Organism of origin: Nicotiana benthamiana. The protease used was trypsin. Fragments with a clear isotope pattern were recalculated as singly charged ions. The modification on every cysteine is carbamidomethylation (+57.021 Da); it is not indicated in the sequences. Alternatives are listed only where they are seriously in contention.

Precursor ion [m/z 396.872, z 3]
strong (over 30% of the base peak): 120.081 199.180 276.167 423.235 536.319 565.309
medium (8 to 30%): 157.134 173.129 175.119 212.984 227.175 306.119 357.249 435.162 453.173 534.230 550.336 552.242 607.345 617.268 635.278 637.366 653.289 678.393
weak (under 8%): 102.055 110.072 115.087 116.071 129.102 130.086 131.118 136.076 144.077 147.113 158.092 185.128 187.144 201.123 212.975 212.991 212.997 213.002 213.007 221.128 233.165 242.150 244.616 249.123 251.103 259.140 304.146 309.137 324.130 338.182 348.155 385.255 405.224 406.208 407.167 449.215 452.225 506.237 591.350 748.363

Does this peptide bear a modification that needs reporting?
Yes, record deamidation on Q4.

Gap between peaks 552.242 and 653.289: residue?
The observed gap, 101.047, agrees with the residue mass of threonine (T), 101.048.

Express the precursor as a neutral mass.
Applying (m/z − 1.00728) × 3 yields 1187.594 Da.

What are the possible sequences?
EGHQ(+0.98)VTLFTR 0.99

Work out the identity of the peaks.
y3 at 423.235, immonium F at 120.081, y2 at 276.167, y4 at 536.319, y1 at 175.119, b4-H2O at 435.162, b6-H2O at 635.278, b5-H2O at 534.230, b6 at 653.289, internal-VT-CO at 173.129, b4 at 453.173, b3-H2O at 306.119, y5 at 637.366, b5 at 552.242, b3 at 324.130, immonium H at 110.072, y2-NH3 at 259.140, y3-H2O at 405.224, y1-NH3 at 158.092, y3-NH3 at 406.208, internal-FT-CO at 221.128, b7-H2O at 748.363, a1 at 102.055, internal-VT at 201.123, internal-FT at 249.123